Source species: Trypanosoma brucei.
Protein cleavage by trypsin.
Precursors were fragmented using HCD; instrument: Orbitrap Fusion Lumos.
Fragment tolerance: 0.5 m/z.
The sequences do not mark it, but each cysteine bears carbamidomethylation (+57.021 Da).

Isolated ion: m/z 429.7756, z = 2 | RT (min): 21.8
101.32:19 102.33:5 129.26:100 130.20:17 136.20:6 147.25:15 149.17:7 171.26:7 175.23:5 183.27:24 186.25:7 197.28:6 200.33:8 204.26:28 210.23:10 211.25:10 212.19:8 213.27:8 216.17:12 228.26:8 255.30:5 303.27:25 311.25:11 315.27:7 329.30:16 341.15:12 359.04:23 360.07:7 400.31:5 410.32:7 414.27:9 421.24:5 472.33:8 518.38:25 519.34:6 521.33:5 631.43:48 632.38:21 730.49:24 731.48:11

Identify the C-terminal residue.
Lysine, written K.

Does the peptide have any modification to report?
No modification to report.

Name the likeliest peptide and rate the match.
KVLSQVGK (99%)

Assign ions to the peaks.
129.26 -> y1-H2O, 631.43 -> y6, 204.26 -> y2, 518.38 -> y5, 303.27 -> y3, 730.49 -> y7, 632.38 -> y6 isotope, 101.32 -> a1, 147.25 -> y1, 216.17 -> y4++, 731.48 -> y7 isotope, 210.23 -> b2-H2O, 414.27 -> y4-NH3, 200.33 -> a2, 228.26 -> b2, 186.25 -> y2-H2O, 410.32 -> b4-H2O, 519.34 -> y5 isotope, 400.31 -> a4

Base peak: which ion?
mz=129.26; ion=y1-H2O; description=the last residue (K), charge 1+ after loss of water